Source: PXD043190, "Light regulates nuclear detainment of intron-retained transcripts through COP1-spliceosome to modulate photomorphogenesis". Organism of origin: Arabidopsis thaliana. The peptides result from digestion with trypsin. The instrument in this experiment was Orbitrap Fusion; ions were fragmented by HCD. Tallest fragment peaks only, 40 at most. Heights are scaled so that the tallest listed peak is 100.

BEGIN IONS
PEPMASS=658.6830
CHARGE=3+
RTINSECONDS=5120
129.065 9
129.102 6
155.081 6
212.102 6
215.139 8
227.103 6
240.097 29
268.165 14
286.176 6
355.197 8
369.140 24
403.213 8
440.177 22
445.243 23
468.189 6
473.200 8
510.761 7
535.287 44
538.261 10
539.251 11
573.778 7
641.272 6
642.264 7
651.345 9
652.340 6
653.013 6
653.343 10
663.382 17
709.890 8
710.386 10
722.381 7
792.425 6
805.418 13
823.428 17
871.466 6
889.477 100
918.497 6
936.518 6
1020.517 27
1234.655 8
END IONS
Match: QQEAVLATLMPEKPGSFK (very likely, 90%)
Elemental formula: C88H144N22O27S
Calculated mass: 1973.0292 Da
Matched intensity: 85%
Backbone bonds with an ion: 8 of 17
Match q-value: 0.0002
Precursor neutral mass: 1973.027 Da
Annotation:
y1-H2O 129.102
int. PG 155.081
int. TL 215.139
int. PE 227.103
b2-NH3 240.097
int. LAT-H2O 268.165
int. LAT 286.176
int. PEK 355.197
b3-NH3 369.140
b4-NH3 440.177
y8++ 445.243
y9++ 510.761
y5 535.287
b5-H2O 538.261
b5-NH3 539.251
b6-H2O 651.345
prec-NH3+++ 653.013
y12++ 653.343
y6 663.382
y13++ 709.890
y13++ 13C 710.386
b7-H2O 722.381
y7 792.425
b8-H2O 823.428
y8-H2O 871.466
y8 889.477
b9-H2O 936.518
y9 1020.517
y11 1234.655